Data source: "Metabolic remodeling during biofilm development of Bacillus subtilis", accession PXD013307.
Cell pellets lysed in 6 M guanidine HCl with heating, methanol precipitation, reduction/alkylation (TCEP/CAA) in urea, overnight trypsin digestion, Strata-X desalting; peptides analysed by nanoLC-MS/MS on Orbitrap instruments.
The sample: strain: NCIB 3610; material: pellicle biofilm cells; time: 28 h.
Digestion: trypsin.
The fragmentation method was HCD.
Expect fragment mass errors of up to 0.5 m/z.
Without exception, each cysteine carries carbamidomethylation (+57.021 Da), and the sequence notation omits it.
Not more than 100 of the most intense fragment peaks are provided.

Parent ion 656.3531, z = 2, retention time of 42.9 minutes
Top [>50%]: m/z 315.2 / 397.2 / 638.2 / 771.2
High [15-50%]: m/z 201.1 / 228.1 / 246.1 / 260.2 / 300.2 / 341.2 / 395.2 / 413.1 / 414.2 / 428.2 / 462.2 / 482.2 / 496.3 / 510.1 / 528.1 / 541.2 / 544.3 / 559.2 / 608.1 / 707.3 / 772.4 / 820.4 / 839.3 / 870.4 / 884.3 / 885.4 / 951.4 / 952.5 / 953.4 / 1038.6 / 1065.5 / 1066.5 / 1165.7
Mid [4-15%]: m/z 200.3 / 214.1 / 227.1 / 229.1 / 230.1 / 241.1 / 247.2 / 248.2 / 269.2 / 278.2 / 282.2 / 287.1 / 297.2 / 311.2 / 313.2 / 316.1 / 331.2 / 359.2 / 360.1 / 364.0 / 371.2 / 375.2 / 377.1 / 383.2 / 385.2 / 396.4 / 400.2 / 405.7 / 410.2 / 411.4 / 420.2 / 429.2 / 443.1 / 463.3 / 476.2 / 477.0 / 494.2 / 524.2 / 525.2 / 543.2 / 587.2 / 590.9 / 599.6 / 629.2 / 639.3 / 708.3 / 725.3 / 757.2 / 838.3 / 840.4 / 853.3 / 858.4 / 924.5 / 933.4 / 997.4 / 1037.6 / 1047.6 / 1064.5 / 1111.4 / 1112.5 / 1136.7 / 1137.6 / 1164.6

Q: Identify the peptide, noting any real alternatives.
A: SLNLLYNVM[Oxidation]TK
Match probability: 99%

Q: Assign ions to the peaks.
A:
y2: 248.2
y3: 395.2
y4: 494.2
y5: 608.1
y6: 771.2
y7: 884.3
y8: 997.4
y9: 1111.4
b2: 201.1
b3: 315.2
b4: 428.2
b5: 541.2
b9: 1064.5
b10: 1165.7
y4-H2O: 476.2
b3-H2O: 297.2
b4-H2O: 410.2
b5-NH3: 524.2
a3: 287.1
a4: 400.2
b4 isotope: 429.2
y6 isotope: 772.4
y7 isotope: 885.4

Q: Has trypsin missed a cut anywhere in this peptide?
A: None present.

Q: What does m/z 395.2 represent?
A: The ion observed at m/z 395.2 is y3. It represents the last 3 residues (MTK), charge 1+.

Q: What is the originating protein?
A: D-alanine aminotransferase (dat, O07597), residues 145 to 155.

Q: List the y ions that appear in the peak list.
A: y2, y3, y4, y5, y6, y7, y8 and y9.